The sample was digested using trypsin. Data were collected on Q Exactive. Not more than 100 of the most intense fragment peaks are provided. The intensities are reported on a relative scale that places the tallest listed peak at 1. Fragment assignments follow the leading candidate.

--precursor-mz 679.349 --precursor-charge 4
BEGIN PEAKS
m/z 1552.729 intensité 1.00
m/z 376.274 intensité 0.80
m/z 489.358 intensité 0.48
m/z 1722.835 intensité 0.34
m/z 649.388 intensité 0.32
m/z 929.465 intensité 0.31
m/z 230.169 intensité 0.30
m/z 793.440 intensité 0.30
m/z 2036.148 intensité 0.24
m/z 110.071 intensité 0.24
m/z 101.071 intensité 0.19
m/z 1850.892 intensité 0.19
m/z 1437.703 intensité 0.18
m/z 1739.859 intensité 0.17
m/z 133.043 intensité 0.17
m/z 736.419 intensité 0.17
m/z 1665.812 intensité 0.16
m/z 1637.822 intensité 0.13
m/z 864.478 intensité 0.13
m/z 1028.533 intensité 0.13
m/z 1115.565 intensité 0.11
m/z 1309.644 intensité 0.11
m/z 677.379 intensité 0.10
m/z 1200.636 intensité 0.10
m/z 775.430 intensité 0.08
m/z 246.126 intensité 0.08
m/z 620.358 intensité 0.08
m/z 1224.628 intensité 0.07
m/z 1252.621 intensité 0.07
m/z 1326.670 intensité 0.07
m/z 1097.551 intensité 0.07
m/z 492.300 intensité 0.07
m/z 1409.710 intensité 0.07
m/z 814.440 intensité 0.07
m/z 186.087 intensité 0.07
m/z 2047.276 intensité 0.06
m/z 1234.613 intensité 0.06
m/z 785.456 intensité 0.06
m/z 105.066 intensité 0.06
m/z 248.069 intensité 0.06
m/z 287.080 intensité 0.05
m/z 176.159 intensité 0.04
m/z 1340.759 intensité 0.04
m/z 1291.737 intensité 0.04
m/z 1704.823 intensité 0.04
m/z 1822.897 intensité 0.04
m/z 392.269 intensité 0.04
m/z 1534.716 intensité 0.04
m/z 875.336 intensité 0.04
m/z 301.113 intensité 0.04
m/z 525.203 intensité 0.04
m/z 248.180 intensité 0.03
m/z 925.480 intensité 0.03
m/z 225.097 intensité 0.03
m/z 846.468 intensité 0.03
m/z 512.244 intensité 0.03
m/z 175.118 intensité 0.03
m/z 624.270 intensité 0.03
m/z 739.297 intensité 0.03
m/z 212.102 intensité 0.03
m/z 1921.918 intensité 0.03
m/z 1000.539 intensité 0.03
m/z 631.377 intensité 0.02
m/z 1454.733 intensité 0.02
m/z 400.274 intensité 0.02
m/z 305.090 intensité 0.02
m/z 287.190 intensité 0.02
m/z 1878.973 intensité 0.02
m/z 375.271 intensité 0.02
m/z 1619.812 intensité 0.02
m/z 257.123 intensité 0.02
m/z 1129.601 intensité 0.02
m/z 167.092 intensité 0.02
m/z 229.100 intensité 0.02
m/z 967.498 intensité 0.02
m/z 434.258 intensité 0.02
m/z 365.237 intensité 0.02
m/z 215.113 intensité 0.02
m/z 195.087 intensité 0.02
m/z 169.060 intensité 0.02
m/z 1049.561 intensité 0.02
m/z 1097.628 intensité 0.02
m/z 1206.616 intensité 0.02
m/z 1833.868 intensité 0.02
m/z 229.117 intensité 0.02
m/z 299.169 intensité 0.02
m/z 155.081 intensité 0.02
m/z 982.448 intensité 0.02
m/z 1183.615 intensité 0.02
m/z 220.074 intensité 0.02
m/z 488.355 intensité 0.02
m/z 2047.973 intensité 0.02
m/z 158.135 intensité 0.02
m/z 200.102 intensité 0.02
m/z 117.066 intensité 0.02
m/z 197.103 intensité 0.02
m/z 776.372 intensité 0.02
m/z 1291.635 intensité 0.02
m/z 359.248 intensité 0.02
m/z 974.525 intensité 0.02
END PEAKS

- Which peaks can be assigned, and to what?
  101.071 -> immonium Q, 110.071 -> immonium H, 133.043 -> immonium C(cam), 167.092 -> int. GH-28, 186.087 -> int. QG, 195.087 -> int. GH, 197.103 -> int. SH-28, 200.102 -> int. QA, 220.074 -> int. SC(cam)-28, 225.097 -> int. SH, 229.117 -> int. DL, 230.169 -> cleaved tag, 248.069 -> int. SC(cam), 257.123 -> int. GQA, 287.080 -> int. GSC(cam)-18, 299.169 -> int. LGQ, 301.113 -> int. GQD, 305.090 -> int. GSC(cam), 359.248 -> y1-17, 365.237 -> a1, 376.274 -> y1, 489.358 -> y2, 492.300 -> b2, 620.358 -> b3, 631.377 -> y3-18, 649.388 -> y3, 677.379 -> b4, 736.419 -> y4, 775.430 -> y5-18, 793.440 -> y5, 814.440 -> b5, 846.468 -> y6-18, 864.478 -> y6, 929.465 -> b6, 974.525 -> y7-18, 1000.539 -> a7, 1028.533 -> b7, 1049.561 -> y8, 1097.551 -> b8-18, 1115.565 -> b8, 1224.628 -> a9, 1234.613 -> b9-18, 1252.621 -> b9, 1291.635 -> b10-18, 1309.644 -> b10, 1409.710 -> a11, 1437.703 -> b11, 1534.716 -> b12-18, 1552.729 -> b12, 1637.822 -> a13, 1665.812 -> b13, 1704.823 -> b14-18, 1722.835 -> b14, 1822.897 -> a15, 1833.868 -> b15-17, 1850.892 -> b15, 1921.918 -> b16, 2047.973 -> b18-18

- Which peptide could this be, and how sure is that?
  (tmt)-YVQGHDVSHGQDLGQAGSC(cam)LK(tmt)
Estimated probability: 99%